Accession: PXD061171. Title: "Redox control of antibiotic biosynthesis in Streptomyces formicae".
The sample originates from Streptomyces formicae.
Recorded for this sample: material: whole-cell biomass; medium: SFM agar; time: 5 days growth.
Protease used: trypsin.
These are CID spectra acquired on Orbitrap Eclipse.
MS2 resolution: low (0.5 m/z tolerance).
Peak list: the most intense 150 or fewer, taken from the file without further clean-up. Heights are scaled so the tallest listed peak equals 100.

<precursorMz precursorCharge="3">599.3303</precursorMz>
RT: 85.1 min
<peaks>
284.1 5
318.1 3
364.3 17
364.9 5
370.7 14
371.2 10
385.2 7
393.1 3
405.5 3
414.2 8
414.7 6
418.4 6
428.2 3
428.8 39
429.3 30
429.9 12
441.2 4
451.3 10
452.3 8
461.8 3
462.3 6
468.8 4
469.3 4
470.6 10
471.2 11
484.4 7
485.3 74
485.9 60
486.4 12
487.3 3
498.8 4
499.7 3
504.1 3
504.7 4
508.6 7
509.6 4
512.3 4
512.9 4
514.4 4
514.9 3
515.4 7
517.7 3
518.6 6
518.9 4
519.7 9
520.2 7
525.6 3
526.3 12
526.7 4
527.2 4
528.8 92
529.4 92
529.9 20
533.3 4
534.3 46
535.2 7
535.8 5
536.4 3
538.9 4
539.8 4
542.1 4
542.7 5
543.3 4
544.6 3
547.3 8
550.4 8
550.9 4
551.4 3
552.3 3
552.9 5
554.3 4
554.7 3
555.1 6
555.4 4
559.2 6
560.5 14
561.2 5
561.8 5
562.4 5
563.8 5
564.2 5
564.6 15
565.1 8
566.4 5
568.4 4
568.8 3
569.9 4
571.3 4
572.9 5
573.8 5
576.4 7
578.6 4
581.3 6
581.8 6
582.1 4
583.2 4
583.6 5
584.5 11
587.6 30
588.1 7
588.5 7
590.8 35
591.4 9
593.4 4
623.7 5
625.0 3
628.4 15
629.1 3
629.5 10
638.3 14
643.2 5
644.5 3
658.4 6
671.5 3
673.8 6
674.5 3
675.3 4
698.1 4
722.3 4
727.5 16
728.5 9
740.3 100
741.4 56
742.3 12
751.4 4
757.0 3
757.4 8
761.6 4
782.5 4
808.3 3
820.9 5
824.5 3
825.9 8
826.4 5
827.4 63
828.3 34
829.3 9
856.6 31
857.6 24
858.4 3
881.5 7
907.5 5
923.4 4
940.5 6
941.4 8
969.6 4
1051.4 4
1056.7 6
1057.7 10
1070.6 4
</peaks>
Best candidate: [+304.2071]-LPLVELSPEETHQ
Estimated confidence: 99%
PTMs: a TMTpro tag on the N-terminus
Molecular formula: C74[13C]7H131N17[15N]2O26
Calculated mass: 1794.9688 Da
Error: +0.1 ppm
Intensity explained: 38%
Cleavages seen: 10 of 12
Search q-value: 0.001
Protein match: 4-hydroxy-tetrahydrodipicolinate synthase (dapA, A0A291QGG1)
Residues: 275-287
Neutral mass: 1794.969 Da
Peptide ends: one end was not made by the enzyme
Explained peaks:
mz,ion
284.1,y2
385.2,y3
643.2,y5
740.3,y6
370.7,y6^2+
827.4,y7
414.2,y7^2+
940.5,y8
470.6,y8^2+
418.4,b1
515.4,b2
628.4,b3
727.5,b4
856.6,b5
428.8,b5^2+
485.3,b6^2+
1056.7,b7
528.8,b7^2+
526.3,y9-H2O^2+
728.5,b4 isotope
741.4,y6 isotope
828.3,y7 isotope